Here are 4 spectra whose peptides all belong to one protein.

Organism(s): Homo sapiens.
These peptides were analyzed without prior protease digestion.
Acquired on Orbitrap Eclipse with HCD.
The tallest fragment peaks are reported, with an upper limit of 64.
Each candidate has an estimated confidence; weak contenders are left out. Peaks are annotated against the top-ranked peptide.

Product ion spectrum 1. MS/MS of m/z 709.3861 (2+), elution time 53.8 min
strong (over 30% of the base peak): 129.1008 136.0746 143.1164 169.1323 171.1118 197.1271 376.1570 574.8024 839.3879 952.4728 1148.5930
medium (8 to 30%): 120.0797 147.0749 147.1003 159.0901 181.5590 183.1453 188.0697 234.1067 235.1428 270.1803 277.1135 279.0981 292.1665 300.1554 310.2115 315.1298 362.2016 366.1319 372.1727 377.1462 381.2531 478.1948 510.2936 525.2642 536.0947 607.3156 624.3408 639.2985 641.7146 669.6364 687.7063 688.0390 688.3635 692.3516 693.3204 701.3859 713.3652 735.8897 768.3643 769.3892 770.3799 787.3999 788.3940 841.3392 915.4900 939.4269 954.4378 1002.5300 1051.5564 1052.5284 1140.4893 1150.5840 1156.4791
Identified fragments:
147.0749: y1 +Q
234.1067: y2 +S
362.2016: y3 +K
525.2642: y4 +Y
639.2985: y5 +N
768.3643: y6 +E
839.3879: y7 +A
952.4728: y8 +L
1051.5564: y9 +V
1148.5930: y10 +P
574.8024: y10 2+
624.3408: y11 2+ +V
171.1118: b2 +GL
270.1803: b3 +V
143.1164: a2
169.1323: int VP-CO
197.1271: int VP
292.1665: int YK
310.2115: int LVP
315.1298: int AEN
478.1948: int AENY
510.2936: int PVLAE
136.0746: Imm-Y
Proposed sequence: GLVPVLAENYKSQ
How sure: almost certain, 99%

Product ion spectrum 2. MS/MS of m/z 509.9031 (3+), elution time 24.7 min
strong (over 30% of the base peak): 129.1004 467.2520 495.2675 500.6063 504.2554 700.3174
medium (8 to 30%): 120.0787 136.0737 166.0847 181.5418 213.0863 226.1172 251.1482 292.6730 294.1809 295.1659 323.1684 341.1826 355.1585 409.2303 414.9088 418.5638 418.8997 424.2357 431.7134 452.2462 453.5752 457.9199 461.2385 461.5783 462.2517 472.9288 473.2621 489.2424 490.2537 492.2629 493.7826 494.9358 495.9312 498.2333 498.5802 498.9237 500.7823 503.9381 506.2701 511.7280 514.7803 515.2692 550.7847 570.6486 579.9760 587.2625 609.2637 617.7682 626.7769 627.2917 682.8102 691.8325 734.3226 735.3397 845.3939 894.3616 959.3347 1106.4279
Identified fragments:
166.0847: y1 +F
294.1809: y2 +K
506.2701: y4 +PD
626.7769: y11 2+
700.3174: y12 2+ +F
431.7134: b8 2+
511.7280: b9 2+ +C(cam)
617.7682: b11 2+ +PD
489.2424: y4-NH3
845.3939: b8-NH3
609.2637: b11-NH3 2+
120.0787: Imm-F
Proposed sequence: KFGRNGSDC(cam)PDKF
How sure: almost certain, 99%

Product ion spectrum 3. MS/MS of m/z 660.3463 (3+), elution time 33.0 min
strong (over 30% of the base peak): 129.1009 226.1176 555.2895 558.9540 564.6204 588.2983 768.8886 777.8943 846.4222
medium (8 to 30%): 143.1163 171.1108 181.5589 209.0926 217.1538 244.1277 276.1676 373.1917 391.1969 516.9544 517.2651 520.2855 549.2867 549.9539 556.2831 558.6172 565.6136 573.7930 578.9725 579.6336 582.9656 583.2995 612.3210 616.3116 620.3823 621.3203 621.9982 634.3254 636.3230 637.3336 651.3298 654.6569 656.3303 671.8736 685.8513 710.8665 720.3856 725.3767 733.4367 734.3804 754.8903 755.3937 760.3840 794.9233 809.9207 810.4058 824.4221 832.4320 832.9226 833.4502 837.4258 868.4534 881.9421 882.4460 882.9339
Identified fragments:
217.1538: y2 +VV
794.9233: y14 2+
868.4534: y15 2+ +F
244.1277: b2 +DK
391.1969: b3 +F
634.3254: b5 +KD
636.3230: b10 2+
685.8513: b11 2+ +V
734.3804: b12 2+ +P
777.8943: b13 2+ +S
846.4222: b14 2+ +H
881.9421: b15 2+ +A
226.1176: b2-H2O
616.3116: b5-H2O
725.3767: b12-H2O 2+
768.8886: b13-H2O 2+
837.4258: b14-H2O 2+
882.4460: b15 2+ isotope
Proposed sequence: DKFKDC(cam)HLARVPSHAVV
How sure: almost certain, 99%

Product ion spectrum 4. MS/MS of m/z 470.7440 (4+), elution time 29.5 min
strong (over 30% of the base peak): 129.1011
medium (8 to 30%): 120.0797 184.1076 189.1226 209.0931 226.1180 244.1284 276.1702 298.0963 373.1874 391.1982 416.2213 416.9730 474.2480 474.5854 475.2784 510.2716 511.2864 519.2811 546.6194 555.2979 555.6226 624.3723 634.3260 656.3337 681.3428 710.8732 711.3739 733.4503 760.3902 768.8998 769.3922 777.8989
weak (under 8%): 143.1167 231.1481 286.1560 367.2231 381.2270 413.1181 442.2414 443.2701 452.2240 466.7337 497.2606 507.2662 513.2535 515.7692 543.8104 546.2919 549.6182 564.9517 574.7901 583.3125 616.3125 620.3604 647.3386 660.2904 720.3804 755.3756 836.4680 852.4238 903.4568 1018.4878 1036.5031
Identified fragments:
189.1226: y2 +AV
510.2716: y5 +PSH
836.4680: y8 +ARV
475.2784: y9 2+ +L
543.8104: y10 2+ +H
416.2213: y11 3+ +C(cam)
681.3428: y12 2+ +D
497.2606: y13 3+ +K
546.2919: y14 3+ +F
244.1284: b2 +DK
391.1982: b3 +F
634.3260: b5 +KD
777.8989: b13 2+
226.1180: b2-H2O
373.1874: b3-H2O
616.3125: b5-H2O
768.8998: b13-H2O 2+
769.3922: b13-NH3 2+
120.0797: Imm-F
Proposed sequence: DKFKDC(cam)HLARVPSHAV
How sure: almost certain, 98%

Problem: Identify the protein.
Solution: Lactotransferrin (LTF, P02788).

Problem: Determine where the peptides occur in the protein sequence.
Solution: DKFKDCHLARVPSHAV (259-274), DKFKDCHLARVPSHAVV (259-275), GLVPVLAENYKSQ (425-437), KFGRNGSDCPDKF (638-650).

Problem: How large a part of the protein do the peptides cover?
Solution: They account for 43 of the protein's 710 residues (6%).